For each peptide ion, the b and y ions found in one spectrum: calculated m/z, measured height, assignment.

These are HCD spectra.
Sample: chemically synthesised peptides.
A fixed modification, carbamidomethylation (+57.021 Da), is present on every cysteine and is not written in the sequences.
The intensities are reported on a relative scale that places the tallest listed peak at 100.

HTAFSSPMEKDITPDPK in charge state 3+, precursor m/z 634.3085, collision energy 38
147.1128,25% [y1]|239.1139,24% [b2]|244.1656,100% [y2]|310.1510,2% [b3]|456.2453,10% [y4]|
457.2194,6% [b4]|544.2514,1% [b5]|557.2930,4% [y5]|616.2742,5% [b11 2+]|631.2834,8% [b6]|
679.3370,2% [y12 2+]|785.4039,6% [y7]|859.3767,2% [b8]|913.4989,2% [y8]|988.4193,4% [b9]|
1042.5415,1% [y9]

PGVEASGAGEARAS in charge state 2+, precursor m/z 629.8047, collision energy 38
106.0499,4% [y1]|155.0815,100% [b2]|177.0870,3% [y2]|254.1499,45% [b3]|331.1668,13% [y7 2+]|
333.1881,7% [y3]|383.1925,24% [b4]|404.2252,27% [y4]|454.2296,6% [b5]|590.2892,20% [y6]|
661.3264,11% [y7]|718.3478,46% [y8]|805.3799,60% [y9]|876.4170,64% [y10]|1005.4596,54% [y11]|
1104.5280,13% [y12]|1161.5494,37% [y13]

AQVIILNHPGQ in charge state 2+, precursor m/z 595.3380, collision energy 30
147.0764,23% [y1]|200.1030,100% [b2]|204.0979,2% [y2]|299.1714,54% [b3]|301.1506,19% [y3]|
412.2554,19% [b4]|438.2096,10% [y4]|525.3395,4% [b5]|552.2525,15% [y5]|665.3365,29% [y6]|
778.4206,56% [y7]|891.5047,50% [y8]|990.5731,37% [y9]

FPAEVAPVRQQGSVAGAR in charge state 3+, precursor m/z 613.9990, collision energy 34
175.1190,6% [y1]|245.1284,10% [b2]|303.1775,1% [y3]|316.1656,4% [b3]|374.2146,2% [y4]|
445.2082,5% [b4]|544.2766,1% [b5]|564.8152,2% [y11 2+]|613.3416,53% [y12 2+]|615.3137,1% [b6]|
617.3365,2% [y7]|640.8409,2% [b12 2+]|648.8602,54% [y13 2+]|698.3944,52% [y14 2+]|745.3951,2% [y8]|
762.9157,52% [y15 2+]|798.4343,100% [y16 2+]|846.9606,17% [y17 2+]|873.4537,3% [y9]

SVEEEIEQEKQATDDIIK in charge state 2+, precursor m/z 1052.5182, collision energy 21
147.1128,9% [y1]|187.1077,19% [b2]|260.1969,35% [y2]|373.2809,56% [y3]|488.3079,100% [y4]|
574.2355,26% [b5]|603.3348,21% [y5]|687.3196,21% [b6]|704.3825,26% [y6]|765.9041,26% [y13 2+]|
775.4196,40% [y7]|816.3622,28% [b7]|830.4254,21% [y14 2+]|866.3814,79% [b15 2+]|894.9467,42% [y15 2+]|
903.4782,35% [y8]|922.9235,44% [b16 2+]|959.4680,51% [y16 2+]|979.4655,44% [b17 2+]|1031.5731,37% [y9]|
1073.4634,42% [b9]|1160.6157,21% [y10]|1329.6168,28% [b11]|1400.6539,19% [b12]|1417.7169,35% [y12]|
1616.7286,63% [b14]|1731.7555,44% [b15]

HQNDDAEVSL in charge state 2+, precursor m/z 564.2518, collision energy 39
110.0706,30% [imm H]|132.1019,49% [y1]|219.1339,89% [y2]|266.1248,47% [b2]|305.6144,4% [b5 2+]|
318.2024,2% [y3]|380.1677,7% [b3]|495.1946,17% [b4]|610.2216,54% [b5]|681.2587,59% [b6]|
810.3013,100% [b7]|909.3697,7% [b8]